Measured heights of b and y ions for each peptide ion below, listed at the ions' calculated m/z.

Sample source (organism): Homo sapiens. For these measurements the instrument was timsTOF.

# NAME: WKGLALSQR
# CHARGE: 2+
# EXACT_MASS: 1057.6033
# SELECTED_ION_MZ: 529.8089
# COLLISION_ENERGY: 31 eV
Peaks
303.178/2534 [y2+]
315.182/5292 [b2+]
390.210/8417 [y3+]
485.287/1900 [b4+]
503.294/5971 [y4+]
574.331/4480 [y5+]
669.408/9999 [b6+]
687.415/2578 [y6+]
744.436/3711 [y7+]
884.499/4162 [b8+]
$$$$

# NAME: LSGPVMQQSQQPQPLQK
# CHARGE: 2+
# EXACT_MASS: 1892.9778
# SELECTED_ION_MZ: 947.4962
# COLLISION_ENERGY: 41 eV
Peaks
454.266/5444 [b5+]
485.308/6391 [y4+]
585.307/4619 [b6+]
710.420/8354 [y6+]
713.365/9999 [b7+]
838.478/2912 [y7+]
841.424/3923 [b8+]
1053.569/2658 [y9+]
1056.514/5883 [b10+]
1181.627/2152 [y10+]
1184.573/2341 [b11+]
1309.686/2595 [y11+]
1409.684/3986 [b13+]
$$$$

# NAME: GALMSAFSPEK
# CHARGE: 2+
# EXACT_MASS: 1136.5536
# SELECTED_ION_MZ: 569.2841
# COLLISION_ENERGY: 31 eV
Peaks
242.150/3947 [b3+]
373.190/1037 [b4+]
373.208/9999 [y3+]
460.240/3169 [y4+]
531.260/2132 [b6+]
607.309/7724 [y5+]
678.328/2420 [b7+]
678.346/3313 [y6+]
765.360/1874 [b8+]
765.378/8700 [y7+]
862.413/2334 [b9+]
896.418/5966 [y8+]
1009.502/2247 [y9+]
$$$$

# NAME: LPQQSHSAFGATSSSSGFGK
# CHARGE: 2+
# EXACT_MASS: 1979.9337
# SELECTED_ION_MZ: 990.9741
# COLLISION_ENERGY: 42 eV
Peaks
339.203/2771 [b3+]
495.256/7709 [y5+]
554.293/4458 [b5+]
669.320/8793 [y7+]
691.352/6264 [b6+]
778.384/8554 [b7+]
849.421/3735 [b8+]
857.400/9999 [y9+]
1312.628/8070 [b13+]
$$$$

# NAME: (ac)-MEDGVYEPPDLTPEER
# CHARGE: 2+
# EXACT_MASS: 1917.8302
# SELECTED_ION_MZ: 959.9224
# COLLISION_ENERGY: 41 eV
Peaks
418.128/4262 [b3+]
475.149/9999 [b4+]
530.257/9672 [y4+]
574.218/5082 [b5+]
631.305/5082 [y5+]
737.281/9345 [b6+]
744.389/6640 [y6+]
859.416/2868 [y7+]
866.324/6884 [b7+]
1053.521/4836 [y9+]
1182.564/3935 [y10+]
1345.627/3442 [y11+]
$$$$